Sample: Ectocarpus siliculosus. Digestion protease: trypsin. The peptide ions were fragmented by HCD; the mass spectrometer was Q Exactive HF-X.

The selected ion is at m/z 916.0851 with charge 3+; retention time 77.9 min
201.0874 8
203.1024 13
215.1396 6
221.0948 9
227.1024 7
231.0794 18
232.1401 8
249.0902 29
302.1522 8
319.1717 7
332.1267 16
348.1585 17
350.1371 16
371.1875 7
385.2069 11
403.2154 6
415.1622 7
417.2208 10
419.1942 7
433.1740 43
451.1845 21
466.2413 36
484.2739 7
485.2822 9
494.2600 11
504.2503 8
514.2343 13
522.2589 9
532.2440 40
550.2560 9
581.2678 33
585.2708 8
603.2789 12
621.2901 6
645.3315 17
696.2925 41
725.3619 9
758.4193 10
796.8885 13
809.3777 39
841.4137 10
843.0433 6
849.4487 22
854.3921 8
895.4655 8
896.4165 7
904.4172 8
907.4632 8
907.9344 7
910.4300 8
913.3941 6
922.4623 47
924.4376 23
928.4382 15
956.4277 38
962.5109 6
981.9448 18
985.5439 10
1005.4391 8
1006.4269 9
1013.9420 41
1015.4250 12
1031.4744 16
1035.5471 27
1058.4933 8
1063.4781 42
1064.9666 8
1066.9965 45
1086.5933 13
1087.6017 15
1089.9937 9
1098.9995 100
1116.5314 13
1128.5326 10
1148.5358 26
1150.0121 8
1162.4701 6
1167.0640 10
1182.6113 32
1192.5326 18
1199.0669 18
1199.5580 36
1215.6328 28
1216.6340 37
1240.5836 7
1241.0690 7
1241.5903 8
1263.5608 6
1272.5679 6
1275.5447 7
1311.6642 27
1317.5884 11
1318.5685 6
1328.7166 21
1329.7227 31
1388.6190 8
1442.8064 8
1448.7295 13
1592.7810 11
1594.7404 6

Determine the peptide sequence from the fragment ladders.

The neutral mass is 2745.233 Da for the 3+ precursor at m/z 916.0851.

The y-ion series, read from the C-terminus, with a start of 19.018 (water plus a proton):
y2 232.1401: +213.1223 = maybe G + R, or N + V; order not shown
y3 319.1717: +87.0316 = S
y4 466.2413: +147.0696 = F
y5 581.2678: +115.0265 = D
y6 696.2925: +115.0247 = D
y7 809.3777: +113.0852 = L/I
y8 922.4623: +113.0846 = L/I
y9 1035.5471: +113.0848 = L/I
y10 1182.6113: +147.0642 = F
y11 1311.6642: +129.0529 = E
y12 1448.7295: +137.0653 = H
y14 1592.7810: +144.0515 = maybe G + S; order not shown
From the last y ion to the whole peptide (MH+): 1153.46 = a stretch of undetermined residues

Reading the b ions from the N-terminus, with a proton (1.007) as the start:
b2 203.1024: +202.0951 = maybe A + M, or T + T; order not shown
b3 350.1371: +147.0347 = M(+15.99)
b4 451.1845: +101.0474 = T
b5 550.2560: +99.0715 = V
b6 621.2901: +71.0341 = A

From b 621.2901, y 1592.7810 and the neutral mass: 533.18 = a stretch of undetermined residues

The steps fix <gap 202.0951>M(ox)TVA<gap 533.18><gap 144.0515>HEFLLLDDFS<gap 213.1223>, where a mass stands for residues that they leave open. L = Leu or Ile.

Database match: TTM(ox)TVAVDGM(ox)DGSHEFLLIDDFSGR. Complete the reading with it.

Gap 202.0951 -> TT (202.095)
Gap 533.18 -> VDGM(ox)D (533.179)
Gap 144.0515 -> GS (144.053)
Gap 213.1223 -> GR (213.123)
Calculated mass 2745.226 Da; observed 2745.233 Da.

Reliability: 99%
Assigned peaks:
- b2, 203.10
- internal-TM(ox)-CO, 221.09
- internal-TM(ox)-H2O, 231.08
- y2, 232.14
- internal-TM(ox), 249.09
- y3, 319.17
- b3-H2O, 332.13
- internal-M(ox)TV, 348.16
- b3, 350.14
- internal-VAVD, 385.21
- internal-M(ox)TVA, 419.19
- b4-H2O, 433.17
- b4, 451.18
- y4, 466.24
- a5, 522.26
- b5-H2O, 532.24
- b5, 550.26
- y5, 581.27
- b6-H2O, 603.28
- b6, 621.29
- y6, 696.29
- y14^2, 796.89
- y7, 809.38
- y15^2, 854.39
- y8, 922.46
- y17^2, 956.43
- y18-CH4SO^2, 981.94
- y18-NH3^2, 1005.44
- y18^2, 1013.94
- y19-CH4SO^2, 1031.47
- y9, 1035.55
- y19^2, 1063.48
- y20-CH4SO^2, 1067.00
- y20-H2O^2, 1089.99
- y20^2, 1099.00
- y21-CH4SO^2, 1116.53
- y21^2, 1148.54
- y10, 1182.61
- y22^2, 1199.07
- y22^2+i, 1199.56
- y23-H2O^2, 1263.56
- y23^2, 1272.57
- y11, 1311.66
- y12, 1448.73
- y14, 1592.78